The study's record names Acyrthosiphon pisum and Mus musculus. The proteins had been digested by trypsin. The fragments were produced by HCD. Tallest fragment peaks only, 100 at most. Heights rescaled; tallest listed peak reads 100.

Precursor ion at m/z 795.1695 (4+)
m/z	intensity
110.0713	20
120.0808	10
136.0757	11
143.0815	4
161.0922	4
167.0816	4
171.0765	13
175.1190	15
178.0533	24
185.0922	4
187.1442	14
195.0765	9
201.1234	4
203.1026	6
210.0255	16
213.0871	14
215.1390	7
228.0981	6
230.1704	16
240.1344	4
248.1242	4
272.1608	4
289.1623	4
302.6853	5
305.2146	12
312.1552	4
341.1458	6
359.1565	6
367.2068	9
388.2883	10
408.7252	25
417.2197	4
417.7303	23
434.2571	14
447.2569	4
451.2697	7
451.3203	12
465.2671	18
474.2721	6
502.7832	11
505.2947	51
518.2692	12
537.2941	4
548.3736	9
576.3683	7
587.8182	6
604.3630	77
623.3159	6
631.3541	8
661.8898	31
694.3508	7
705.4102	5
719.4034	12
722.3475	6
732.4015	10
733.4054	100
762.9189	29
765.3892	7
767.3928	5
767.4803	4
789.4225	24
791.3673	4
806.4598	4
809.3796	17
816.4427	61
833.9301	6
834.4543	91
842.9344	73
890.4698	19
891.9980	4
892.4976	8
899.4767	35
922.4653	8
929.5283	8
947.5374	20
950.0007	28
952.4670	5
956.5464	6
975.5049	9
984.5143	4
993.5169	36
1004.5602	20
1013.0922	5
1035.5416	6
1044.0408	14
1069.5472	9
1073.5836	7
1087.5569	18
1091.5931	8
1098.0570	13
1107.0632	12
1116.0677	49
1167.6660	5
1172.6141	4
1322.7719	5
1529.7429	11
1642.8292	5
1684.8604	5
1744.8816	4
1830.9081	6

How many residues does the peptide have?
Its length is 24 residues.

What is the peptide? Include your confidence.
[TMTpro]-EAVETLGSTSTIC[Carbamidomethyl]SDK[TMTpro]TGTLTQNR, 99%

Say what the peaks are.
733.4054 b4
834.4543 b5
604.3630 b3
842.9344 y12++
816.4427 b5-H2O
505.2947 b2
1116.0677 y18++
993.5169 y15++
899.4767 y13++
661.8898 y9++
762.9189 y11++
950.0007 y14++
789.4225 y7
1004.5602 b7
947.5374 b6
890.4698 y8
1087.5569 y17++
175.1190 y1
1044.0408 y16++
187.1442 TL-CO internal
434.2571 b1
305.2146 whole tag
719.4034 y10++
518.2692 y4
1107.0632 y18-H2O++
732.4015 y6
631.3541 y5
929.5283 b6-H2O
1091.5931 b8
1073.5836 b8-H2O
576.3683 a3
215.1390 TL internal
833.9301 y12-H2O++
1684.8604 y12
705.4102 a4
1322.7719 y9
984.5143 y15-H2O++
806.4598 a5
289.1623 y2
1172.6141 y19++
417.2197 y3
272.1608 TLG internal

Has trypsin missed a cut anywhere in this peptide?
Missed after K16; count 1.